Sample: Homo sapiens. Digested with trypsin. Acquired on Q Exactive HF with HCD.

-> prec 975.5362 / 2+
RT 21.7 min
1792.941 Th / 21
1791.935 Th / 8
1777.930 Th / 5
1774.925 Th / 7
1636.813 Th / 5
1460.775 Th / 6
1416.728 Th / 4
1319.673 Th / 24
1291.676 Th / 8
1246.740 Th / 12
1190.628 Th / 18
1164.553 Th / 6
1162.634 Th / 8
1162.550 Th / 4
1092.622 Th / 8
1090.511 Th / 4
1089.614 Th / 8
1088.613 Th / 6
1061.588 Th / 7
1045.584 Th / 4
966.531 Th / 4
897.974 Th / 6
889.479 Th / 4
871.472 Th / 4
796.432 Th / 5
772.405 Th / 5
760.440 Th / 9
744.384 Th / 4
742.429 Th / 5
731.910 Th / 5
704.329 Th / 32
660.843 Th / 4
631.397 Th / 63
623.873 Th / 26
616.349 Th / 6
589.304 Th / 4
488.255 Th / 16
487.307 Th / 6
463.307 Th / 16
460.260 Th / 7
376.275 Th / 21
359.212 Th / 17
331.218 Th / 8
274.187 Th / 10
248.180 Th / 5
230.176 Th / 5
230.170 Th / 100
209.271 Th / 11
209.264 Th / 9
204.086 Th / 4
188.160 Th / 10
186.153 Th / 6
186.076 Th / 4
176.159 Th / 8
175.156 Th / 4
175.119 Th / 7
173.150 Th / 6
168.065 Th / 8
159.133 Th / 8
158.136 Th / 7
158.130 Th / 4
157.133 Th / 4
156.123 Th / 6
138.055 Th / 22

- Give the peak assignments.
  intact tag 230.17, a1 331.22, b1 359.21, y1 376.28, a2 460.26, y2 463.31, internal-K[TMT6plex]E 487.31, b2 488.26, b3 589.30, internal-K[TMT6plex]EE 616.35, y7^2+ 623.87, y4 631.40, b4 704.33, y9^2+ 731.91, y5-18 742.43, b9^2+ 744.38, y5 760.44, y10^2+ 796.43, y6-18 871.47, y6 889.48, parent-18^2+ 966.53, b5 1061.59, a6 1162.63, b6 1190.63, y7 1246.74, a7 1291.68, b7 1319.67, b8 1416.73

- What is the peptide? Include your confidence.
  [TMT6plex]-EETDK[TMT6plex]EEPASK[TMT6plex]
Certainty: confident, 99%

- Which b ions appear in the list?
  b1, b2, b3, b4, b5, b6, b7, b8 and b9.